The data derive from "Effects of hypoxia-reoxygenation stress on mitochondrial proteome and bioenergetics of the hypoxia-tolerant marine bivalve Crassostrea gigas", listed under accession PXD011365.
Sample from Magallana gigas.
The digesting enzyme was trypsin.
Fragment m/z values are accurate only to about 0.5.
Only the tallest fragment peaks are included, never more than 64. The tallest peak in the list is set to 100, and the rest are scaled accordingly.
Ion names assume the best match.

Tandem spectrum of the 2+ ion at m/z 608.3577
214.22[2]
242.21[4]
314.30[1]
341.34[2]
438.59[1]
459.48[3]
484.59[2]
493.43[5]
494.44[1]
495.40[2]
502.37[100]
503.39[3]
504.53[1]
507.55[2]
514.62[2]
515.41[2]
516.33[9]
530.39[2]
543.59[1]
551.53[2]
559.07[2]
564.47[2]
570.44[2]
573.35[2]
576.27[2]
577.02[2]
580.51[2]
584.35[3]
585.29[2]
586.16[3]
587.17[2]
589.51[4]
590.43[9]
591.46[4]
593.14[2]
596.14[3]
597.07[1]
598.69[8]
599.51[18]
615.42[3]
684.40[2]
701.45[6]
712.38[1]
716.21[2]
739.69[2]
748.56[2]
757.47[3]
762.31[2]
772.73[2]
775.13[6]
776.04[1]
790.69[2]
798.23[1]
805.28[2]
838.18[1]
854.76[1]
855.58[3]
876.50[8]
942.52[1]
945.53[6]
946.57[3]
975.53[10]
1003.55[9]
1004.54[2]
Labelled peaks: {"459.48": "y4+", "502.37": "y10++", "584.35": "y6-NH3+", "599.51": "precursor-H2O++", "615.42": "b6+", "757.47": "b8+", "1003.55": "y10+", "1004.54": "y10+ iso1"}
Top candidate: VLPTGFAAAIQK [confident, 99%]
Modifications: none; Calculated mass: 1214.7023 Da; Error: -1.2 ppm; Backbone bonds with an ion: 3 of 11; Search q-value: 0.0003; Order not shown by the fragments: V1-L2, P3-F6, A9-K12